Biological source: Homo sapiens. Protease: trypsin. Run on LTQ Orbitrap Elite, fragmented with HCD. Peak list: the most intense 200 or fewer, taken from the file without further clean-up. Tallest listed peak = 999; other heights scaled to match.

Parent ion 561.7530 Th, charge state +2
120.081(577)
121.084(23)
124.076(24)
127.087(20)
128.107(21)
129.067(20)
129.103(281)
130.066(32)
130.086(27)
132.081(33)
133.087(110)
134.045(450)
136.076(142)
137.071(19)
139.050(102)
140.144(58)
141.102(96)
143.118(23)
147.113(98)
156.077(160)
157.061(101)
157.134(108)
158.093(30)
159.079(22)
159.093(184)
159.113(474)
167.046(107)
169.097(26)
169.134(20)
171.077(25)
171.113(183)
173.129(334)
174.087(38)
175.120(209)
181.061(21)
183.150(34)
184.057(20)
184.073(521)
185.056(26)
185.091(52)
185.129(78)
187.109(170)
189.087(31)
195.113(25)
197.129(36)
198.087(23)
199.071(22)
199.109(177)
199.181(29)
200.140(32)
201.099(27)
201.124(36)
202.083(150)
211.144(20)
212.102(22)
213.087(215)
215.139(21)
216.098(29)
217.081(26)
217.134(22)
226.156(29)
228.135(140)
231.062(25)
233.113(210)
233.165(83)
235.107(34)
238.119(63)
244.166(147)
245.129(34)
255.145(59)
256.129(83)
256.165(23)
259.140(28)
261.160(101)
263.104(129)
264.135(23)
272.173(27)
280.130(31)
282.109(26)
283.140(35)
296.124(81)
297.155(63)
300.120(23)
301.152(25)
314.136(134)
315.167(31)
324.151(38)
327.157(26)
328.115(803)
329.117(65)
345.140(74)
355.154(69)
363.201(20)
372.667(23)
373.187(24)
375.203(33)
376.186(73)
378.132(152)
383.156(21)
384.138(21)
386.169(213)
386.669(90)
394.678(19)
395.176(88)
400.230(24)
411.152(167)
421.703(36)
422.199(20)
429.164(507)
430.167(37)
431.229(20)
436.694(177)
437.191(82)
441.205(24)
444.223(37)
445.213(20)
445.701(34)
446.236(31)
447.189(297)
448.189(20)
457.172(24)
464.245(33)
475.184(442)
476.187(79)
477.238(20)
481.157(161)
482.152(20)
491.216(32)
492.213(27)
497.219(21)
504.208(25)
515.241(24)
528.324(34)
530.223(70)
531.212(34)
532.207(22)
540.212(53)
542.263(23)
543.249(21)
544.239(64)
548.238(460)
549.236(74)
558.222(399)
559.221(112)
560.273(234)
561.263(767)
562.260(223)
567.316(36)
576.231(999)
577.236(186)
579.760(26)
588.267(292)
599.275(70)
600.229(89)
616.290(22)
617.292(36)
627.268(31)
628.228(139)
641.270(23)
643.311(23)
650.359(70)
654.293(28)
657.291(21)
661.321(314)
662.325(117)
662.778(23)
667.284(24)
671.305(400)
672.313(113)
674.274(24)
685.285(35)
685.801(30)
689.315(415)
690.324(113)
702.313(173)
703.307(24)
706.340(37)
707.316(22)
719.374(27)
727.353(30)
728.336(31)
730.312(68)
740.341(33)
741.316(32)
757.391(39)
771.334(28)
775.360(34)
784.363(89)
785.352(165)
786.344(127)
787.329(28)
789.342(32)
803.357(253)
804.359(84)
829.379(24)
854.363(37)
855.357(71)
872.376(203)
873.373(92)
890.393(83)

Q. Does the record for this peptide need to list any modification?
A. No, none to report.

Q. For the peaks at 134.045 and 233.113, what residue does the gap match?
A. The separation is 99.068, consistent with valine (V) at residue mass 99.068.

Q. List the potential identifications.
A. TPDDFLNSVD [confident]

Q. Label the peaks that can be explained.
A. immonium F = 120.08, immonium F M+1 = 121.08, y1 = 134.05, a2 = 171.11, b2 = 199.11, y2 = 233.11, int. NSV-H2O = 283.14, b3-H2O = 296.12, int. LNS-H2O = 297.16, int. NSV = 301.15, b3 = 314.14, int. LNS = 315.17, int. PDD = 328.12, int. PDD M+1 = 329.12, int. FLN = 375.20, int. DFL = 376.19, int. DDF = 378.13, b4-H2O = 411.15, b4 = 429.16, b4 M+1 = 430.17, int. PDDF = 475.18, int. PDDF M+1 = 476.19, int. DDFL = 491.22, a5 = 548.24, b5-H2O = 558.22, b5-H2O M+1 = 559.22, b5 = 576.23, b5 M+1 = 577.24, int. PDDFL = 588.27, a6 = 661.32, a6 M+1 = 662.33, b6-H2O = 671.31, b6-H2O M+1 = 672.31, b6 = 689.32, b6 M+1 = 690.32, int. PDDFLN = 702.31, a7 = 775.36, b7-H2O = 785.35, b7 = 803.36, b7 M+1 = 804.36, b8-H2O = 872.38, b8-H2O M+1 = 873.37, b8 = 890.39

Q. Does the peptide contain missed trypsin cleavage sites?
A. Missed sites: 0.